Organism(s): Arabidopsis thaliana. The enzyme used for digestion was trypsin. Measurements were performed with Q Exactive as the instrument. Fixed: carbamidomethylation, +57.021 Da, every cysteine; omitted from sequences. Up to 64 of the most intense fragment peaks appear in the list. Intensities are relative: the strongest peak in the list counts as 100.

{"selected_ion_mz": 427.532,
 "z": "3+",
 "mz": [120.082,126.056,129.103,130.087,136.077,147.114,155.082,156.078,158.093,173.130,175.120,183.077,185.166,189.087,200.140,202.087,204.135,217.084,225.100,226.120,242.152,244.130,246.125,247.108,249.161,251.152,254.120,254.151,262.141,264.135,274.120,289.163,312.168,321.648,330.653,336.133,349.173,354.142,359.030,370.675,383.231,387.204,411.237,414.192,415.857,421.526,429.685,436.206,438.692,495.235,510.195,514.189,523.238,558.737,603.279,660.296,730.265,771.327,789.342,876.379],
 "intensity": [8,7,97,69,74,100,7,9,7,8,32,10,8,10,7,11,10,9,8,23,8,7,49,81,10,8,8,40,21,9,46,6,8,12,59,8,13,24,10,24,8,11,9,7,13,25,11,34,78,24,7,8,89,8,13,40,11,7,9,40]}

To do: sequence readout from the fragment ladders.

A precursor at m/z 427.532 with charge 3+ means a neutral mass of 1279.574 Da.

In the y series, reading runs from the C-terminus and begins at water plus a proton (19.018):
y1 147.114: +128.096 = K
y2 262.141: +115.027 = D
y3 349.173: +87.032 = S
y4 436.206: +87.033 = S
y5 523.238: +87.032 = S
y6 660.296: +137.058 = H
y7 789.342: +129.046 = E
y8 876.379: +87.037 = S
From the final y ion to the whole peptide (MH+): 404.20 = residues left unassigned

That gives <gap 404.20>SEHSSSDK; these steps do not settle the rest.

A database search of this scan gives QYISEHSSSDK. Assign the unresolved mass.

404.20 = QYI (calculated 404.206)
Peptide mass: 1279.568 Da (calculated).

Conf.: high
Explained peaks: 147.11 [y(1)], 262.14 [y(2)], 349.17 [y(3)], 436.21 [y(4)], 523.24 [y(5)], 660.30 [y(6)], 330.65 [y(6)++], 789.34 [y(7)], 876.38 [y(8)], 438.69 [y(8)++], 495.24 [y(9)++], 129.10 [y(1)-H2O], 130.09 [y(1)-NH3], 244.13 [y(2)-H2O], 321.65 [y(6)-H2O++], 771.33 [y(7)-H2O], 429.69 [y(8)-H2O++], 274.12 [b(2)-H2O], 387.20 [b(3)-H2O], 603.28 [b(5)-H2O], 370.68 [b(6)-H2O++], 414.19 [b(7)-H2O++], 558.74 [b(10)-H2O++], 264.14 [a(2)], 421.53 [p-H2O+++], 189.09 [internal SE-CO], 217.08 [internal SE], 225.10 [internal HS], 336.13 [internal SEH-H2O], 354.14 [internal SEH], 136.08 [Imm-Y]